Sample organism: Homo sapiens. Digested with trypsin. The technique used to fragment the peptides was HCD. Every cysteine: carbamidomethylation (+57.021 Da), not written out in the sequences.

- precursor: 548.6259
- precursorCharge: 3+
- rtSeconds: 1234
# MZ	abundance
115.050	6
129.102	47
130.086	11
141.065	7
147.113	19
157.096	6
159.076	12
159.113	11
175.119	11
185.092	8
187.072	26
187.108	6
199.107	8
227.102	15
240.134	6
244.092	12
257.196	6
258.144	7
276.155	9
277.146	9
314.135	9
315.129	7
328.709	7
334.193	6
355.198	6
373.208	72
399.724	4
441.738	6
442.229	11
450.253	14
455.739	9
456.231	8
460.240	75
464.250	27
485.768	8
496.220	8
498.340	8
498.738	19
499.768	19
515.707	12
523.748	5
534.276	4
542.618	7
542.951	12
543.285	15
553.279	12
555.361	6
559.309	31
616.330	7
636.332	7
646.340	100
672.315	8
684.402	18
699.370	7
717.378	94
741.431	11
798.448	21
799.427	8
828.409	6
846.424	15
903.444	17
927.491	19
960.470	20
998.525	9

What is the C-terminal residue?
Lysine (K).

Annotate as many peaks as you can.
y1 (147.113), y2 (276.155), y3 (373.208), y3++ (187.108), y4 (460.240), y5 (559.309), y6 (646.340), y7 (717.378), y8 (846.424), y9 (903.444), y10 (960.470), b2 (257.196), b2++ (129.102), b5 (498.340), b6 (555.361), b7 (684.402), b8 (741.431), b9 (798.448), b9++ (399.724), b10 (927.491), b10++ (464.250), b11 (998.525), b11++ (499.768), b12++ (543.285), b14++ (636.332), y1-NH3 (130.086), y2-H2O (258.144), y3-H2O (355.198), y4-H2O (442.229), y7-H2O (699.370), y8-H2O (828.409), b7-NH3++ (334.193), b10-NH3++ (455.739), b12-H2O++ (534.276), precursor-H2O+++ (542.618), precursor-NH3+++ (542.951), internal GG (115.050), internal AS-H2O (141.065), internal SP-CO (157.096), internal AS (159.076), internal SP (185.092), internal GE (187.072), internal PE-CO (199.107), internal PE (227.102), internal GEG (244.092), internal SPE (314.135), internal GAGE (315.129)

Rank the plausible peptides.
KKLGAGEGGEASVSPEK (confidence 0.99)

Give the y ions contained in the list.
y1, y2, y3, y4, y5, y6, y7, y8, y9 and y10.

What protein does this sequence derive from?
Treacle protein (TCOF1, Q13428), residues 1365 to 1381.

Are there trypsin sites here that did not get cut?
Missed sites: 2, after K1 and K2.

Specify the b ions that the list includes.
b2, b5, b6, b7, b8, b9, b10, b11, b12 and b14.